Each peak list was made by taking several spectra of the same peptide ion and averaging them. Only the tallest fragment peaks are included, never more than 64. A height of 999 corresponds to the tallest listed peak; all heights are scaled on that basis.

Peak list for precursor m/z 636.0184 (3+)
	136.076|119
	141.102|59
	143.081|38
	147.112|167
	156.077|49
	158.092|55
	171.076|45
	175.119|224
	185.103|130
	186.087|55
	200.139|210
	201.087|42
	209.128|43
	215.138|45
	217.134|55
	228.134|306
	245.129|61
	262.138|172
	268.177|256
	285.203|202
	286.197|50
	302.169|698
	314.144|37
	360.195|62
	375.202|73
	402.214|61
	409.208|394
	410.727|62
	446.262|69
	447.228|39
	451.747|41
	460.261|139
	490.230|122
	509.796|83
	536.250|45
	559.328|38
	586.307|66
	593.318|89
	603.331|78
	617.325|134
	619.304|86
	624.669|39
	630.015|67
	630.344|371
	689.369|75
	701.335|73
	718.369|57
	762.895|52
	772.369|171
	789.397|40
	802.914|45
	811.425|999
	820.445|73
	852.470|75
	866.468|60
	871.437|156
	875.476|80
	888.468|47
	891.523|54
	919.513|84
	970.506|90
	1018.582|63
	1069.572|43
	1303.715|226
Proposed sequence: KRPFYQVVVADSRNAR
Estimated confidence: 0.99
Close rivals: none
Modified residues: none
Calculated monoisotopic mass: 1905.0333 Da
Share of listed intensity explained: 74%
Bond coverage: 11 of 15
Protein match: Small ribosomal subunit protein bS16 (rpsP, P0A7T3)
Residues the ladder does not order: Y5-Q6, A10-D11, S12-R13, N14-A15
Fragment annotation: 136.076 is imm(Y); 158.092 is y1-NH3+; 175.119 is y1+; 186.087 is int. NA; 200.139 is int. QV-CO; 217.134 is int. PF-CO; 228.134 is int. QV; 245.129 is int. PF; 268.177 is b2-NH3+; 285.203 is b2+; 302.169 is y5++; 360.195 is y3+; 402.214 is b6-NH3++; 410.727 is b6++; 451.747 is b7-NH3++; 460.261 is b7++; 509.796 is b8++; 536.250 is int. PFYQ; 559.328 is b9++; 586.307 is y5-NH3+; 593.318 is y15+++; 603.331 is y5+; 630.015 is precursor-H2O+++; 630.344 is precursor-NH3+++; 689.369 is y12++; 701.335 is y6-NH3+; 762.895 is y13++; 772.369 is y7-NH3+; 789.397 is y7+; 802.914 is y14-NH3++; 811.425 is y14++; 820.445 is b6+; 866.468 is b15++; 871.437 is y8-NH3+; 888.468 is y8+; 891.523 is a7+; 919.513 is b7+; 970.506 is y9-NH3+; 1018.582 is b8+; 1069.572 is y10-NH3+; 1303.715 is b11+

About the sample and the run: Sampled organism(s): Escherichia coli. How were the ions fragmented? By HCD.